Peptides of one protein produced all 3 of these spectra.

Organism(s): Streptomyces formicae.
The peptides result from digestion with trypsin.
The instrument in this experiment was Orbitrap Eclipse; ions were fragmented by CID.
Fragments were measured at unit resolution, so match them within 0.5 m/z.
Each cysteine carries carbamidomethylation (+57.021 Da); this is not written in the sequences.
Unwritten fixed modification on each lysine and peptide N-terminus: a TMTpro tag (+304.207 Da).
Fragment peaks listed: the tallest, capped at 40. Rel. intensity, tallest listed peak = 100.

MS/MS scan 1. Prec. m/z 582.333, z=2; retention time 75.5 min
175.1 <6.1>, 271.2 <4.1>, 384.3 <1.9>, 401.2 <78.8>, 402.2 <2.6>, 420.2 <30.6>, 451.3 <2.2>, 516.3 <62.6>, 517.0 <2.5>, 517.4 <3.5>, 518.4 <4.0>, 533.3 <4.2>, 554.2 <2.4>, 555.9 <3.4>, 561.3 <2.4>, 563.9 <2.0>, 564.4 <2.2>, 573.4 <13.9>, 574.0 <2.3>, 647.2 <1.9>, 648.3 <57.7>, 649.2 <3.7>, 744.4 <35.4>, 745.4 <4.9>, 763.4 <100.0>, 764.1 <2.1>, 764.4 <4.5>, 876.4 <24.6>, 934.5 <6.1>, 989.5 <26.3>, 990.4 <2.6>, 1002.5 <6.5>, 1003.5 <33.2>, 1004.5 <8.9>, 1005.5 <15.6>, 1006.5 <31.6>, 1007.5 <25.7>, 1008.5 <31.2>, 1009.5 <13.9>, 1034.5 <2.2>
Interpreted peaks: {"y1 +R": 175.1, "y3 +IL": 401.2, "y4 +D": 516.3, "y6 +LD": 744.4, "b1 +D": 420.2, "b2 +L": 533.3, "b3 +D": 648.3, "b4 +D": 763.4, "b5 +I": 876.4, "b6 +L": 989.5, "y2-NH3": 271.2, "y3-NH3": 384.3, "prec-H2O 2+": 573.4, "y3 isotope": 402.2, "b3 isotope": 649.2, "b6 isotope": 990.4}
Potential peptides:
1. DLDDILR (99%)

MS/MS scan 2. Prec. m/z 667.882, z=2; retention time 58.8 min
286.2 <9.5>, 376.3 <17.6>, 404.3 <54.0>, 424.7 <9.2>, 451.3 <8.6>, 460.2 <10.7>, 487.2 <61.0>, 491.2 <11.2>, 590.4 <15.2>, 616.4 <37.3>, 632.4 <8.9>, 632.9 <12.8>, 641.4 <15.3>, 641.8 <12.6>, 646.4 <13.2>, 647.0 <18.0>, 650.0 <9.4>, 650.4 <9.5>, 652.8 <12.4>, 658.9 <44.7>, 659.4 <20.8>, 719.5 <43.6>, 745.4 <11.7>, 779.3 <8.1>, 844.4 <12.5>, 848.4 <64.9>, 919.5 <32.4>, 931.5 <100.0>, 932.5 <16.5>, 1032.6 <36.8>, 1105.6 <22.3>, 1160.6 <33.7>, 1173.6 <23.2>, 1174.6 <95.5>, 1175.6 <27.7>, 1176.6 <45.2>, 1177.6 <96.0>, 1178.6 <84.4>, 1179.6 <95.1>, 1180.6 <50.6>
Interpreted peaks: {"y4": 487.2, "y5 +E": 616.4, "y6 +E": 745.4, "y7 +V": 844.4, "y8 +S": 931.5, "b1 +V": 404.3, "b2 +S": 491.2, "b3 +V": 590.4, "b4 +E": 719.5, "b5 +E": 848.4, "b6 +A": 919.5, "b7 +I": 1032.6, "b8 +Q": 1160.6, "y2-NH3": 286.2, "a1": 376.3, "prec-H2O 2+": 658.9, "y8 isotope": 932.5}
Potential peptides:
1. VSVEEAIQR (99%)

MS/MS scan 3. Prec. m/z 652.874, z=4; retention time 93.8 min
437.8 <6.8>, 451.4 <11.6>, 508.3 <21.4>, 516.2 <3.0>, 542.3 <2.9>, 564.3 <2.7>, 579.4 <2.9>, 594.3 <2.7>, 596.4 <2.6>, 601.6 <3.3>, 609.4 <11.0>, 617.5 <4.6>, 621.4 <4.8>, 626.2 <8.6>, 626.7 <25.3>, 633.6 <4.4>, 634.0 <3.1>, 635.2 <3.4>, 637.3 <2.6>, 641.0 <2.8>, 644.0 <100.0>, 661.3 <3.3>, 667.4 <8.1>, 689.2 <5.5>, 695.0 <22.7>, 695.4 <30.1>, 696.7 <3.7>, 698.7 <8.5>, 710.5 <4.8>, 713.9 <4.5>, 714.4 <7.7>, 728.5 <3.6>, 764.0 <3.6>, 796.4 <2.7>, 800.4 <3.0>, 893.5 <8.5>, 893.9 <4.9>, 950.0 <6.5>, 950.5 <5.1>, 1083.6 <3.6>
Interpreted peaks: {"y1 +K": 451.4, "y2 +G": 508.3, "y3 +T": 609.4, "y4 +T": 710.5, "b10 2+": 728.5, "b12 2+ +GS": 800.4, "b13 2+ +W": 893.5}
Potential peptides:
1. IFLDNVAHIQGSWLTTGK (99%)

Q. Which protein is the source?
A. Cyclic dehypoxanthine futalosine synthase (mqnC, A0A291QE57).

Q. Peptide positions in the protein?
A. DLDDILR (93-99), VSVEEAIQR (160-168), IFLDNVAHIQGSWLTTGK (284-301).

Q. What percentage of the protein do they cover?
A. Covered: 34 of 399 residues = 9%.